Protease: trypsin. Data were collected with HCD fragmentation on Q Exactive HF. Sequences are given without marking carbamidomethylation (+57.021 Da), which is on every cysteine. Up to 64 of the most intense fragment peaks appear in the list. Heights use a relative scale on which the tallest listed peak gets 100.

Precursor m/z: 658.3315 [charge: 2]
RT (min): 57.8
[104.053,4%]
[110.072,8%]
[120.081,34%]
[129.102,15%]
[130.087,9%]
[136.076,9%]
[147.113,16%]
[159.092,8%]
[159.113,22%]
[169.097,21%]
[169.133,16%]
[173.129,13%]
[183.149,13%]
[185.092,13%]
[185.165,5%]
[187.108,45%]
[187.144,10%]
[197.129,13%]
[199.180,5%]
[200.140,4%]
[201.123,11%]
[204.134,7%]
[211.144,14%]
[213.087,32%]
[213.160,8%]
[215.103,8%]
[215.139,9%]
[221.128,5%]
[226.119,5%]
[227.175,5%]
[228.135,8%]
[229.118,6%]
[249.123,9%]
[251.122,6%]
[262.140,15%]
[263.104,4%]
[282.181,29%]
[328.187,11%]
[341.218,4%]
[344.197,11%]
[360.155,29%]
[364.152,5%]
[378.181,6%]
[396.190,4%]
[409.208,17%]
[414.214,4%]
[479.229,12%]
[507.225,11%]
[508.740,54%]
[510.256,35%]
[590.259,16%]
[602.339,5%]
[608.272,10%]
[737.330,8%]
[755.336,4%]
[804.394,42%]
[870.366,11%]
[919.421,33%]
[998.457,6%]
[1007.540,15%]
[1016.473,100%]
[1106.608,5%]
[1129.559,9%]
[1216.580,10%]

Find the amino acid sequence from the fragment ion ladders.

At charge 2+, a precursor m/z of 658.3315 gives a neutral mass of 1314.648 Da.

Reading from the C-terminal end, the y series starts at water plus a proton (19.018):
y1 147.113: +128.095 = K
y2 262.140: +115.027 = D
y3 409.208: +147.068 = F
y4 510.256: +101.048 = T
y6 804.394: +294.138 = possibly F + F
y7 919.421: +115.027 = D
y8 1016.473: +97.052 = P
y9 1129.559: +113.086 = L/I
y10 1216.580: +87.021 = S
Spacing between the final y ion and MH+: 99.08 = V

Combined: VSLPD[gap 294.138]TFDK. These steps give only the mass of each gap. Read L as L or I.

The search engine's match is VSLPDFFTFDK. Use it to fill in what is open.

The gap of 294.138 is FF, calculated 294.137.
Calculated mass 1314.650 Da; observed 1314.648 Da.

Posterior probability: 99%
Labelled peaks:
1016.47	y8
508.74	y8++
187.11	b2
804.39	y6
510.26	y4
120.08	immonium F
919.42	y7
213.09	int(PD)
282.18	b3-H2O
360.16	int(PDF)
159.11	a2
169.10	b2-H2O
409.21	y3
147.11	y1
262.14	y2
129.10	y1-H2O
211.14	int(LP)
173.13	int(SL-CO)
183.15	int(LP-CO)
185.09	int(PD-CO)
507.23	int(PDFF)
201.12	int(SL)
608.27	int(PDFFT)
1216.58	y10
249.12	int(FT)
130.09	y1-NH3
1129.56	y9
998.46	y8-H2O
378.18	int(FFT-H2O)
364.15	int(TFD)
221.13	int(FT-CO)
396.19	int(FFT)
263.10	int(DF)
755.34	int(PDFFTF)